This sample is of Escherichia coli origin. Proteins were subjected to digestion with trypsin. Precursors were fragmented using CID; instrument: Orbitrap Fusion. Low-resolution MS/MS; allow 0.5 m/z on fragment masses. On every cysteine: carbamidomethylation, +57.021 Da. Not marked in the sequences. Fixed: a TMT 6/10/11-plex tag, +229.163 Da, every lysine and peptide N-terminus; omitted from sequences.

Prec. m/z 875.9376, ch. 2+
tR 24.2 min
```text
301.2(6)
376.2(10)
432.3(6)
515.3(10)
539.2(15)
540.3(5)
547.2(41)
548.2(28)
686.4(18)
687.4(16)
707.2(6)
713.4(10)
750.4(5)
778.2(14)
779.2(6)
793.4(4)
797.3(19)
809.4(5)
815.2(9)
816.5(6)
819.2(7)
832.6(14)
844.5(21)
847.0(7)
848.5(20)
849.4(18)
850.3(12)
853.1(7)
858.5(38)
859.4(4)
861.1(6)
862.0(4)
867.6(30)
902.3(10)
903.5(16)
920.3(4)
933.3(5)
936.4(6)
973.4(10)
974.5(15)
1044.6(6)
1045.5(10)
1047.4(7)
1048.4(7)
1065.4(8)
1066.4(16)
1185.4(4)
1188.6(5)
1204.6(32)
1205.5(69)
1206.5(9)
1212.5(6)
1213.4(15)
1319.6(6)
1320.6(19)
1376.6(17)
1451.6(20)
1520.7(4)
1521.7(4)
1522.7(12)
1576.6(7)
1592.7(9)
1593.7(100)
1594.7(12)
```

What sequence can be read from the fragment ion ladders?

The precursor's neutral mass is 1749.861 Da, given m/z 875.9376 and charge 2+.

Here is the y series, read from the C-terminus and starting from water plus a proton (19.018):
y1 376.2: +357.2 = K(+229.16)
y2 539.2: +163.0 = Y
y3 686.4: +147.2 = F
y5 902.3: +215.9 = a gap that may be D + T, or E + S (this step gives no order)
y6 973.4: +71.1 = A
y7 1044.6: +71.2 = A
y8 1204.6: +160.0 = C(+57.02)
y9 1319.6: +115.0 = D
How far from the last y ion to MH+? 431.3 = a gap that may be A + M, or D + S, or T + T, after taking off the terminal +229.16 (this step gives no order)

For the b series, read from the N-terminus and start from a proton (1.007):
b1 301.2: +300.2 = A with the terminal +229.16
b2 432.3: +131.1 = M
b3 547.2: +114.9 = D
b4 707.2: +160.0 = C(+57.02)
b5 778.2: +71.0 = A
b6 849.4: +71.2 = A
b7 936.4: +87.0 = S
b8 1065.4: +129.0 = E
b9 1212.5: +147.1 = F
From the final b ion to the whole peptide (MH+ minus water): 520.4 = a gap that may be K(+229.16) + Y (this step gives no order)

Assigned peptide AMDCAASEFYK, theoretical mass 1749.847 Da.

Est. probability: 0.99
Ion assignments: 376.2 (y1) | 539.2 (y2) | 686.4 (y3) | 902.3 (y5) | 973.4 (y6) | 1044.6 (y7) | 1204.6 (y8) | 1319.6 (y9) | 301.2 (b1) | 432.3 (b2) | 547.2 (b3) | 707.2 (b4) | 778.2 (b5) | 849.4 (b6) | 936.4 (b7) | 1065.4 (b8) | 1212.5 (b9) | 1047.4 (b8-H2O) | 750.4 (a5) | 540.3 (y2 M+1) | 779.2 (b5 M+1) | 850.3 (b6 M+1)